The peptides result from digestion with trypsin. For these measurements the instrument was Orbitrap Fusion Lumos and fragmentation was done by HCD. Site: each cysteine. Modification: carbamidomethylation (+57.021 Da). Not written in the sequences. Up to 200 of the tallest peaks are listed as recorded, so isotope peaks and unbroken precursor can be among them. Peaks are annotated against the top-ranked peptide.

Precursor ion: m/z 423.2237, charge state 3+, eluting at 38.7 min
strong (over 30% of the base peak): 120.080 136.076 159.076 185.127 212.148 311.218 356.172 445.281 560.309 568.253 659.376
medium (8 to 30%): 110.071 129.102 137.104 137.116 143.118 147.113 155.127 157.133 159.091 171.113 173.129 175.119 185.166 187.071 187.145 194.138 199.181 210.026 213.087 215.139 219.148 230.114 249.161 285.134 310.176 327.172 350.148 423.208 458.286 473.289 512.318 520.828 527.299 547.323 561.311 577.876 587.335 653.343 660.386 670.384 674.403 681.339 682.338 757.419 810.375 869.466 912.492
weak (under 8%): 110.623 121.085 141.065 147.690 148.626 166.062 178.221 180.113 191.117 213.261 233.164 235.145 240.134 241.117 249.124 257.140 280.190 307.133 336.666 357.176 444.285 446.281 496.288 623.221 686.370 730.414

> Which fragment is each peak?
110.071 imm. H
120.080 imm. F
121.085 imm. F 13C
137.116 y1-H2O
155.127 y1
191.117 a2
194.138 y2-H2O
212.148 y2
311.218 y3
350.148 int(HPD)
356.172 b3
357.176 b3 13C
458.286 y4
568.253 b5
587.335 y5
653.343 a6
681.339 b6
682.338 b6 13C
810.375 b7
912.492 y8

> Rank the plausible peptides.
AFHPDLEFVGK(+8.01)
Estimated probability: 99%

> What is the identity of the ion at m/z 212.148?
mz=212.148; ion=y2; description=the last 2 residues (GK), charge 1+

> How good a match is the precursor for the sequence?
Calculation gives m/z 423.2236, hence an error of +0.4 ppm.

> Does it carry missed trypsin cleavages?
Missed cleavages: none.